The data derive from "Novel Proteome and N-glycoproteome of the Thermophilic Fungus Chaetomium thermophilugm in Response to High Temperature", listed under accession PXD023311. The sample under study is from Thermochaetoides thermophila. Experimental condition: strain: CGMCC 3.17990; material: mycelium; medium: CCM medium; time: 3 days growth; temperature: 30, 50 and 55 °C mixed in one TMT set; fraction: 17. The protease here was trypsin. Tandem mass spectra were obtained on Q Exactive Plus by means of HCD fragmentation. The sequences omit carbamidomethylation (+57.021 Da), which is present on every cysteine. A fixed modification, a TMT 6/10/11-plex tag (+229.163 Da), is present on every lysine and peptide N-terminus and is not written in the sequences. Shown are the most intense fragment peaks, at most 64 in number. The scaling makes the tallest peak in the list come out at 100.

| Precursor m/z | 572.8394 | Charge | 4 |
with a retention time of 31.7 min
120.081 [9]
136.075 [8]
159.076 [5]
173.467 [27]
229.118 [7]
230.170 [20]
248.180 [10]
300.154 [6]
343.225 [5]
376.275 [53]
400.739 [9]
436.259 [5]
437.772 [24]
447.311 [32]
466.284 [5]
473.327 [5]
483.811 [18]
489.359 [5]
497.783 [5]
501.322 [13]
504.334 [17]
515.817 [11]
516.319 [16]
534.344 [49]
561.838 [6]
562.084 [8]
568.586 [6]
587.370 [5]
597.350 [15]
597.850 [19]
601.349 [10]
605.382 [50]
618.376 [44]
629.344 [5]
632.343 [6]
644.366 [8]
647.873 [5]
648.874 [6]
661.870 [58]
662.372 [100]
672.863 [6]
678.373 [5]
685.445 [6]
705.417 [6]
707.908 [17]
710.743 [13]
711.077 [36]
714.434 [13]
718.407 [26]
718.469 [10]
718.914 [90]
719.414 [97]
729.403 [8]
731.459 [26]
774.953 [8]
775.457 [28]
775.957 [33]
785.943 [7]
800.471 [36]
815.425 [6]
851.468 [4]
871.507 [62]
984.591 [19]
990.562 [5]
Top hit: KTADGVYELLIASAK + a sodium ion in place of a proton (+21.982 Da) (site open)
Est. probability: 90%
Source protein: Dipeptidyl peptidase 3 (CTHT_0009590, G0S0D1)
Protein positions: 201-215
Taxon: Chaetomium thermophilum
Neutral mass: 2287.328 Da
Identified fragments: 136.075 imm. Y; 230.170 whole tag; 376.275 y1; 437.772 b4(2+); 447.311 y2; 466.284 b5(2+); 515.817 b6(2+); 534.344 y3; 568.586 p-17(4+); 587.370 y4-18; 597.350 b7(2+); 597.850 b7(2+)+i; 605.382 y4; 672.863 b8(2+); 707.908 y11(2+); 718.469 y5; 729.403 b9(2+); 785.943 b10(2+); 851.468 y14(2+)